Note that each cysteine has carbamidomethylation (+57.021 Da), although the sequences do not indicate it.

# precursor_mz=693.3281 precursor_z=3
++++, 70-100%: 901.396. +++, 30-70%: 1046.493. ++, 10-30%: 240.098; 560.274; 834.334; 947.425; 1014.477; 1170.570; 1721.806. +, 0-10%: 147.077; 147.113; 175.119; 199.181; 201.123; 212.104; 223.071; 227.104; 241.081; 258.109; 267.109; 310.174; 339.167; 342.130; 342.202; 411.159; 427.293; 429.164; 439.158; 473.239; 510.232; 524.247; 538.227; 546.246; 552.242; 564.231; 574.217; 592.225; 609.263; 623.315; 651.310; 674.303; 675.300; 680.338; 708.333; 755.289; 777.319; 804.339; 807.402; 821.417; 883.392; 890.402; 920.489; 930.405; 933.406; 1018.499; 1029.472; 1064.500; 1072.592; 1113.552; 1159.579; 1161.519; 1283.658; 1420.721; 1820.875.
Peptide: EQVGDEHIGVIPEDSYYK 99%
Chemical formula: C92H136N22O33; Theoretical neutral mass: 2076.9640 Da; Precursor mass error: -0.7 ppm; Cleavages seen: 14 of 17; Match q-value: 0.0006; Observed mass: 2076.962 Da
Fragment assignments: y1 +K (147.113), y2 +Y (310.174), y3 +Y (473.239), y4 +S (560.274), y5 +D (675.300), y6 +E (804.339), y7 +P (901.396), y8 +I (1014.477), y9 +V (1113.552), y10 +G (1170.570), y11 +I (1283.658), y12 +H (1420.721), y15 +GDE (1721.806), y16 +V (1820.875), b2 +EQ (258.109), b10 (1064.500), y2-NH3²⁺ (147.077), y7-H2O (883.392), b2-H2O (240.098), b2-NH3 (241.081), b3-H2O (339.167), b7-H2O (777.319), b8-H2O (890.402), b9-H2O (947.425), b10-H2O (1046.493), b10-NH3²⁺ (524.247), b11-H2O (1159.579), internal-PE (227.104), internal-EH (267.109), internal-PED (342.130), internal-PEDS (429.164), internal-GDEH (439.158), internal-PEDSY (592.225), internal-PEDSYY (755.289)

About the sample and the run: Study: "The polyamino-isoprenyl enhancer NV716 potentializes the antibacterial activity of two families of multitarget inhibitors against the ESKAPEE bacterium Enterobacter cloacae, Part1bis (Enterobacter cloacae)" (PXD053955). Material from Enterobacter cloacae was analysed. The protease here was trypsin. Source instrument: Q Exactive Plus. Fragments with a clear isotope pattern were recalculated as singly charged ions.